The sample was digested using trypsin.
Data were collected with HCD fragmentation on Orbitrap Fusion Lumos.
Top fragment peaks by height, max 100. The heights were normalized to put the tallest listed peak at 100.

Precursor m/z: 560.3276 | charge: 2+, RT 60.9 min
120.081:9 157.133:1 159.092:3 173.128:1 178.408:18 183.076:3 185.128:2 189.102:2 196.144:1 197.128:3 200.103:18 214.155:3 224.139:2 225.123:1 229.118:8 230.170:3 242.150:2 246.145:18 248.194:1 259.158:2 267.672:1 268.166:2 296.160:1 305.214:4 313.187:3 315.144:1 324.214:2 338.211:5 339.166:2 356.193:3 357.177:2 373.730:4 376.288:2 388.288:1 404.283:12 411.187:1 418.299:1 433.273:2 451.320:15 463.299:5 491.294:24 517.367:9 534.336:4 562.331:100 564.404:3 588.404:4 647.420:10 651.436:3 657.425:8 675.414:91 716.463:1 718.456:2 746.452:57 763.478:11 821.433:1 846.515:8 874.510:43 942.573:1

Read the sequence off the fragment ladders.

The precursor is at m/z 560.3276, its charge is 2+, and its neutral mass is 1118.641 Da.

b series | from N-terminus | start H+ (1.007):
b1 491.294: +490.287 = W with the terminal +304.21
b2 562.331: +71.037 = A
b3 675.414: +113.083 = L/I
b4 746.452: +71.038 = A
b5 874.510: +128.058 = Q
Step from the final b ion to the whole peptide (MH+ - H2O): 227.13 = a gap, perhaps A + R, or L/I + N, or Q + V

The steps fix [+304.2071]-WALAQ[227.13], where a mass stands for residues that they leave open. Any L could be I.

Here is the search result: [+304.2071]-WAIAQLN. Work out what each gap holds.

LN accounts for the 227.13 gap (calc. 227.127).
The whole peptide comes to 1118.641 Da, against 1118.641 measured.

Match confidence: 95%
Identified fragments: 562.331 b2, 675.414 b3, 746.452 b4, 874.510 b5, 491.294 b1, 246.145 y2, 200.103 internal AQ, 647.420 a3, 229.118 y2-NH3, 846.515 a5, 463.299 a1, 305.214 cleaved tag, 534.336 a2, 214.155 internal QL-CO, 356.193 y3-H2O, 313.187 internal IAQ, 159.092 immonium W, 718.456 a4, 242.150 internal QL, 185.128 internal AI, 357.177 y3-NH3, 157.133 internal AI-CO